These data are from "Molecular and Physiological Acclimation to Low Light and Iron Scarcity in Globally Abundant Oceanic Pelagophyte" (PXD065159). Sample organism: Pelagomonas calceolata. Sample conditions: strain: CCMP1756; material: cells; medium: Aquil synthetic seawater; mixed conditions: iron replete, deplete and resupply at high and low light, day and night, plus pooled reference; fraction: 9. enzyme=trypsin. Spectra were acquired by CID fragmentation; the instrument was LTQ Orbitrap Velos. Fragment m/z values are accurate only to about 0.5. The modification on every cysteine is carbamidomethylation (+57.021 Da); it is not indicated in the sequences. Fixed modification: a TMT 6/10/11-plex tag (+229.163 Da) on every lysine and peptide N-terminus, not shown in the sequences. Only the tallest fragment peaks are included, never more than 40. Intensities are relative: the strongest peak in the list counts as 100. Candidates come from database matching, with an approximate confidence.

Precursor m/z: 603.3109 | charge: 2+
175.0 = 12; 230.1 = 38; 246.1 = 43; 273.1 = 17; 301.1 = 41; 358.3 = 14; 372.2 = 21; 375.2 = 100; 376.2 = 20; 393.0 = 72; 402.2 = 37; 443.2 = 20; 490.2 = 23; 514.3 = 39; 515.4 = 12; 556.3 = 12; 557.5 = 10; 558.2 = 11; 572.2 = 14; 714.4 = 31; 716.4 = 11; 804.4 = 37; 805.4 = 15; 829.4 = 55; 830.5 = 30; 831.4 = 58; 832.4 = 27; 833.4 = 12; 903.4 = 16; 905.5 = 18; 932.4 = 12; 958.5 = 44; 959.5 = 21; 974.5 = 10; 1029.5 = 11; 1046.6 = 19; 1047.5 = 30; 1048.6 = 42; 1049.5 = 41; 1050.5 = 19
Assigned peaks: 175.0 y1 | 246.1 y4(2+) | 273.1 a1 | 301.1 b1 | 375.2 y3 | 376.2 y3 M+1 | 402.2 b2 | 490.2 y4 | 556.3 b4 | 716.4 b5 | 804.4 y7 | 805.4 y7 M+1 | 831.4 b6 | 832.4 b6 M+1 | 905.5 y8 | 932.4 b7
Match: ATPGCDTVR (99%)
Modified residues: only the fixed ones
Calculated monoisotopic mass: 1204.6073 Da
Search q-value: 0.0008
Measured neutral mass: 1204.607 Da
Stretches of unproven order: P3-G4